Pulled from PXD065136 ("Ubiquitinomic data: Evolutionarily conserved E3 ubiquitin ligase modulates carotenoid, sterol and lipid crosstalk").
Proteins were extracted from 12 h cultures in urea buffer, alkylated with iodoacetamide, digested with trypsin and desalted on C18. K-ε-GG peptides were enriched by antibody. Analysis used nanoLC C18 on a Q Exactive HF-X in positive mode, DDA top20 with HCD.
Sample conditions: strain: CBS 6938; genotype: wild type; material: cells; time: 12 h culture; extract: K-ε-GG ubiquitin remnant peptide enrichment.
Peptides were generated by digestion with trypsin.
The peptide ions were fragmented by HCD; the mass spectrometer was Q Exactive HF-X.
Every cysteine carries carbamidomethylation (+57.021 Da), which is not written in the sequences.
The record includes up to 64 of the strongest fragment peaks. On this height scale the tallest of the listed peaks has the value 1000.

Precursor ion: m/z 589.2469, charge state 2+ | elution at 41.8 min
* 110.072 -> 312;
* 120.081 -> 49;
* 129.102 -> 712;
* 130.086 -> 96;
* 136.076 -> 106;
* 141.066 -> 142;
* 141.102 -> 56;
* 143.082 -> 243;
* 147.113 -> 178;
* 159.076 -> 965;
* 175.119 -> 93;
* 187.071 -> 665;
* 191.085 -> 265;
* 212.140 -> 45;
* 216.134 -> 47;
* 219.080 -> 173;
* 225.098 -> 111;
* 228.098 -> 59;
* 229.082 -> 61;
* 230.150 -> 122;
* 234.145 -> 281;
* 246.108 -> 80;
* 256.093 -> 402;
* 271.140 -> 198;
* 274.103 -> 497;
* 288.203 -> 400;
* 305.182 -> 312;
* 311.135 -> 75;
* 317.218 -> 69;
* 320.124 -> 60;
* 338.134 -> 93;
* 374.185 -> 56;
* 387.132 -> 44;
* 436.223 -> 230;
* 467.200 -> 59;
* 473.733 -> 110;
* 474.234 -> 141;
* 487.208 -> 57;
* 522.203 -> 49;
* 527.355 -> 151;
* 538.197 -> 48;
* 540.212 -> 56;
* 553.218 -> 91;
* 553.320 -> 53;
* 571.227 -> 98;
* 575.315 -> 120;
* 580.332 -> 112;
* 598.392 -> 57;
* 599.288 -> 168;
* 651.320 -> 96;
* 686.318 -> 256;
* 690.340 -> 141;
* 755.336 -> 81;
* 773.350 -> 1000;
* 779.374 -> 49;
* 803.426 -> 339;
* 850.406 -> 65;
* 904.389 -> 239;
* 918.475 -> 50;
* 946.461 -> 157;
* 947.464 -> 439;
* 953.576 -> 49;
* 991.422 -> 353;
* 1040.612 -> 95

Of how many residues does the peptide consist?
11 residues in total.

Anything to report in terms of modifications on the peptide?
Modifications to report: none.

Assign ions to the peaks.
y(1) at 147.113; y(2) at 234.145; y(3) at 305.182; y(4) at 436.223; y(5) at 599.288; y(6) at 686.318; y(7) at 773.350; y(8) at 904.389; y(9) at 991.422; b(2) at 187.071; b(3) at 274.103; y(1)-18 at 129.102; y(1)-17 at 130.086; y(2)-18 at 216.134; y(7)-18 at 755.336; y(9)-18^2 at 487.208; b(3)-18 at 256.093; b(4)-18 at 387.132; a(2) at 159.076; a(3) at 246.108; internal SM-28 at 191.085; internal SM at 219.080; internal SSY-18 at 320.124; internal SSY at 338.134; immonium Y at 136.076

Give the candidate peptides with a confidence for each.
DASMSSYMASK, 0.99

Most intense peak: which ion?
The peak at m/z 773.350 comes from y(7), that is, the last 7 residues (SSYMASK), charge 1+.